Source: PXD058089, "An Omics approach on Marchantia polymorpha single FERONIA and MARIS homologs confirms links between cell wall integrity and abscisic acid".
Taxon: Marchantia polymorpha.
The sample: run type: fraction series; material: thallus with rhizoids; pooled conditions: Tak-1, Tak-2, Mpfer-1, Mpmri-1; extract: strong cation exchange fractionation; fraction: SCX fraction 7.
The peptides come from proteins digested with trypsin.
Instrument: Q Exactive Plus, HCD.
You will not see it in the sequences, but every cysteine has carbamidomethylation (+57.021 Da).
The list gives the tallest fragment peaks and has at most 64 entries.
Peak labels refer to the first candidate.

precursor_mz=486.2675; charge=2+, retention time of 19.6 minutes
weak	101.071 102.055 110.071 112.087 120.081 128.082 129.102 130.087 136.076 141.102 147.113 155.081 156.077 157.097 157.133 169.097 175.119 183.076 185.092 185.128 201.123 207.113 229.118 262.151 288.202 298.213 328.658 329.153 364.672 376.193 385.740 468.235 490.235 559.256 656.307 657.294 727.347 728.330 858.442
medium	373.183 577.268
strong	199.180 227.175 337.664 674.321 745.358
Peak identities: 175.119 -> y(1) +R, 262.151 -> y(2) +S, 376.193 -> y(3) +N, 490.235 -> y(4) +N, 577.268 -> y(5) +S, 674.321 -> y(6) +P, 337.664 -> y(6)^2, 745.358 -> y(7) +A, 373.183 -> y(7)^2, 858.442 -> y(8) +I, 227.175 -> b(2) +II, 298.213 -> b(3) +A, 559.256 -> y(5)-18, 656.307 -> y(6)-18, 657.294 -> y(6)-17, 328.658 -> y(6)-18^2, 329.153 -> y(6)-17^2, 727.347 -> y(7)-18, 728.330 -> y(7)-17, 364.672 -> y(7)-17^2, 199.180 -> a(2), 141.102 -> internal AP-28, 157.097 -> internal PS-28, 157.133 -> internal IA-28, 169.097 -> internal AP, 185.092 -> internal PS, 185.128 -> internal IA, 112.087 -> Imm-R-17
Putative peptide: IIAPSNNSR
P(correct): 99%
PTMs: none
Monoisotopic mass: 970.5196 Da
Precursor mass error: +0.9 ppm
Explained intensity: 92%
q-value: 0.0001
Observed mass: 970.520 Da
Order not shown by the fragments: none